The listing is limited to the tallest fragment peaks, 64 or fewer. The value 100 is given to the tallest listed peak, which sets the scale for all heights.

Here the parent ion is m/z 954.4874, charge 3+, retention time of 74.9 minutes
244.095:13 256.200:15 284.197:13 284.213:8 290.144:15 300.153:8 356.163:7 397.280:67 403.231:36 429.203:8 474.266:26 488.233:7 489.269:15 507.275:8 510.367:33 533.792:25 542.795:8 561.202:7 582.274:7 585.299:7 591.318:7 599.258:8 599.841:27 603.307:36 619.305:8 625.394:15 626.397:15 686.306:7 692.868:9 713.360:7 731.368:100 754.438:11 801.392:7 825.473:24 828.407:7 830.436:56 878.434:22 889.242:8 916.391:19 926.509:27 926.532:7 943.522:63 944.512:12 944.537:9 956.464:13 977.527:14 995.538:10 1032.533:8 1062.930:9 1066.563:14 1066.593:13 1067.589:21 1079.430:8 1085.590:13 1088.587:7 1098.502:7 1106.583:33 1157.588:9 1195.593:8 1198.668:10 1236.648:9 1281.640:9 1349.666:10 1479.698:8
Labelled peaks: internal EN (244.095), a2 (256.200), b2 (284.197), y2 (290.144), internal ALD (300.153), b3 (397.280), y3 (403.231), y4 (474.266), b4 (510.367), y5-H2O (585.299), y5 (603.307), b5 (625.394), y6-H2O (713.360), y6 (731.368), b6 (754.438), b7 (825.473), y7 (830.436), b8 (926.509), y8 (943.522), b9-H2O (995.538), b10-H2O (1066.563), y9-H2O (1088.587), y9 (1106.583), y11 (1349.666)
First choice: (cam)-ILLLDEATSALDAENEYLVQEALDR
Estimated confidence: more likely than not
Precursor neutral mass: 2860.440 Da

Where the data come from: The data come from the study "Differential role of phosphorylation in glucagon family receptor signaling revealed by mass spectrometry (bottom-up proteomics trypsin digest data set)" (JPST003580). Source organism: Homo sapiens. Conditions of this sample: strain: FreeStyle 293-F; material: cells; treatment: biotinylated GCGR agonist; dose: 1 µM; time: 10 min. Proteins were cut into peptides with trypsin.